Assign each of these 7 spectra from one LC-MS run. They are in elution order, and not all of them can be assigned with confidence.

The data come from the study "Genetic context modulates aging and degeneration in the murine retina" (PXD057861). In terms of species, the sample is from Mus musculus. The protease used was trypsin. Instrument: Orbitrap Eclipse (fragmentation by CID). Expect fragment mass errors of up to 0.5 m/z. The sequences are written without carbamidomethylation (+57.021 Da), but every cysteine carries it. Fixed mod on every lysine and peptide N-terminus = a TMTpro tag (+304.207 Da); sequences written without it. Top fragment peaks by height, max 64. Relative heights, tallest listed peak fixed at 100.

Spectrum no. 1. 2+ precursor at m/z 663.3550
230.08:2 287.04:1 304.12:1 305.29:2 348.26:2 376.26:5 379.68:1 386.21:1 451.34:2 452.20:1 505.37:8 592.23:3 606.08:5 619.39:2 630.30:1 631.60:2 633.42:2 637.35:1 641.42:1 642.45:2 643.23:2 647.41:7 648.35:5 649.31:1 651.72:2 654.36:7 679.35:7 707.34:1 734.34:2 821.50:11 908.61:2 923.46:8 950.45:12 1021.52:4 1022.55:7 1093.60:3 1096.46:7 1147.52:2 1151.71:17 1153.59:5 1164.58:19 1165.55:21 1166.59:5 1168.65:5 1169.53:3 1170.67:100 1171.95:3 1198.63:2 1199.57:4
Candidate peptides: {"AESSPFVER": 0.99}
Annotation: 304.12: y2; 376.26: b1; 505.37: b2; 592.23: b3; 647.41: y5; 654.36: precursor-H2O(2+); 679.35: b4; 734.34: y6; 821.50: y7; 923.46: b6; 950.45: y8; 1022.55: b7; 1151.71: b8

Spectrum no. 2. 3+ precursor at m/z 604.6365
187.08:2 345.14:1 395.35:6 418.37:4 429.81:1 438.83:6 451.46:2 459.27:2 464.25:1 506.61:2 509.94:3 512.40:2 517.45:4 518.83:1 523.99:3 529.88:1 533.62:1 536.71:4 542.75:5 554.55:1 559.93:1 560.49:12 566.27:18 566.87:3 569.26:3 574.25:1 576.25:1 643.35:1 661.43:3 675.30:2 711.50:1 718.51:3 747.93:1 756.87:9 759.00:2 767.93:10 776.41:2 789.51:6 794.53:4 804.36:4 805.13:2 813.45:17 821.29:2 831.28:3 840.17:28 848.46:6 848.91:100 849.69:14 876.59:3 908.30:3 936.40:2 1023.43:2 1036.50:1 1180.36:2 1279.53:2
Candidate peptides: {"IVSNASCTTNCLAP": 0.90}
Annotation: 395.35: b5(2+); 418.37: b1; 438.83: b6(2+); 509.94: b7-H2O(2+); 517.45: b2; 560.49: b8-H2O(2+); 569.26: b8(2+); 718.51: b4; 756.87: b11(2+); 776.41: y7; 789.51: b5; 804.36: b12-H2O(2+); 813.45: b12(2+); 840.17: b13-H2O(2+); 848.91: b13(2+); 876.59: b6; 936.40: y8

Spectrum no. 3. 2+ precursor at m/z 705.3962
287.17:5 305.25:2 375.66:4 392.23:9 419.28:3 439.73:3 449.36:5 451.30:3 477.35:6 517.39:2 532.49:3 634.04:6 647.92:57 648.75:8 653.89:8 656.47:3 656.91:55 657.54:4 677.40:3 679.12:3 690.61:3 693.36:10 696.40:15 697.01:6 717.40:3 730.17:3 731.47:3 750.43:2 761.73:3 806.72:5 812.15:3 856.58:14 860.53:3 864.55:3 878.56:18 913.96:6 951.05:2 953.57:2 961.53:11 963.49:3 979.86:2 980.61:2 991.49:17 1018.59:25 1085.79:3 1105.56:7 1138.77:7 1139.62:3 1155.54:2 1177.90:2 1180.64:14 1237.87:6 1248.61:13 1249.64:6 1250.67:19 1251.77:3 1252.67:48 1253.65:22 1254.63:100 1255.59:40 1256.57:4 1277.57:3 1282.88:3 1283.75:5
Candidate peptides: {"SGPFGQIFRP": 0.50, "SGPFGQLFRP": 0.50}
Annotation, taking the likeliest candidate: 392.23: b1; 419.28: y3; 449.36: b2; 647.92: b9(2+); 693.36: b4; 696.40: precursor-H2O(2+); 717.40: y6; 750.43: b5; 860.53: b6-H2O; 864.55: y7; 878.56: b6; 961.53: y8; 991.49: b7; 1018.59: y9; 1138.77: b8; 1139.62: b8 iso1

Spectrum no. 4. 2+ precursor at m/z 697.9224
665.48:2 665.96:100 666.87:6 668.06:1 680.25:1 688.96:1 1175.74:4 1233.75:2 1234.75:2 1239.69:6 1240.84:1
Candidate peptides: {"STLIM(ox)QLLR": 0.55}
Annotation: none

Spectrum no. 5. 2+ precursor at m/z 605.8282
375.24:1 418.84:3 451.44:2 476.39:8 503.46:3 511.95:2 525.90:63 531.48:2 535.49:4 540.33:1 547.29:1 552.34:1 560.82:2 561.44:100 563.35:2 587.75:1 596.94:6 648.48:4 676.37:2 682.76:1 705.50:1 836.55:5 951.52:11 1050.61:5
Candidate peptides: {"MVIGMDVAA": 0.90}
Annotation: 535.49: b2; 563.35: y6; 596.94: precursor-H2O(2+); 648.48: b3; 705.50: b4; 836.55: b5; 951.52: b6; 1050.61: b7

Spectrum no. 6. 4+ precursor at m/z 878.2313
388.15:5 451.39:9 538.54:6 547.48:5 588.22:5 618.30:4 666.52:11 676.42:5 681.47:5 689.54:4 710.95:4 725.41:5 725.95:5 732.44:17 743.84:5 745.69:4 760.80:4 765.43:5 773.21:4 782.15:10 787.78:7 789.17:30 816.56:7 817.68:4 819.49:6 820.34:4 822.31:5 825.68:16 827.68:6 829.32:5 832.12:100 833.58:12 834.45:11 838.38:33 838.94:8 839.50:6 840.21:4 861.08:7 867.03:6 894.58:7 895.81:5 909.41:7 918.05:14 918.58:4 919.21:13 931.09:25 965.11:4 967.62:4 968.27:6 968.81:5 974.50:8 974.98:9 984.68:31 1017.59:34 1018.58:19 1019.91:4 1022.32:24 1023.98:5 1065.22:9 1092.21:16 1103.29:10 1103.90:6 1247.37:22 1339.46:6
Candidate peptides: {"ELASQPDVDGFLVGGASLKPEFVDIINA": 0.90}
Annotation: 547.48: b2; 618.30: b3; 732.44: b11(2+); 782.15: y11(2+); 789.17: b12(2+); 825.68: y12(2+); 833.58: b5; 838.38: b13(2+); 867.03: b14(2+); 918.05: y15(2+); 931.09: b16(2+); 967.62: y16(2+); 974.98: b17(2+); 1017.59: y9; 1018.58: y9 iso1; 1022.32: b18-H2O(2+); 1247.37: b19(2+); 1339.46: y23(2+)

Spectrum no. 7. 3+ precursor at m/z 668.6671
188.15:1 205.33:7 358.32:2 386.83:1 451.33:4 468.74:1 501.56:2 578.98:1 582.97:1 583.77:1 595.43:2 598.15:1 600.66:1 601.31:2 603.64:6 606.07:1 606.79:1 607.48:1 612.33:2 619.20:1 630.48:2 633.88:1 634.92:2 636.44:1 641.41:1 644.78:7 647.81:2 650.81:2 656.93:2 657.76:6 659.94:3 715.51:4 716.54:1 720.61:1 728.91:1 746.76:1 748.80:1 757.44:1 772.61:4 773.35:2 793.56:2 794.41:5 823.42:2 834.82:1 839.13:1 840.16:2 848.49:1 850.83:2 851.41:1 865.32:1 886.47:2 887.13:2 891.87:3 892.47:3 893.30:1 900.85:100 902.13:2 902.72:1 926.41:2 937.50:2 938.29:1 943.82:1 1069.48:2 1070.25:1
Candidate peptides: {"LLLAGYDDFNCNVW": 0.90}
Annotation: 205.33: y1; 644.78: b3; 656.93: b9(2+); 715.51: b4; 716.54: b4 iso1; 772.61: b5; 900.85: b13(2+)